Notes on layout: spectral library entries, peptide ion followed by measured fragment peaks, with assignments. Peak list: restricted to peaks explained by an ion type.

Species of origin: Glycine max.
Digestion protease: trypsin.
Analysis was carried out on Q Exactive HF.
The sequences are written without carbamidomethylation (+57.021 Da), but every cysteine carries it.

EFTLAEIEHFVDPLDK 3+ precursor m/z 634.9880
147.1126 26 y1
249.1235 58 a2
259.1078 16 b2-H2O
262.1392 52 y2
277.1178 9 b2
286.1765 5 internal TLA
314.1736 6 internal LAE
326.1711 20 internal DPL
360.1548 27 b3-H2O
472.2770 100 y4
499.2269 25 internal HFVD
587.3053 7 y5
671.3423 6 y11^2+
686.3711 9 y6
706.8563 17 y12^2+
833.4436 16 y7
970.5032 16 y8
Match confidence: near certain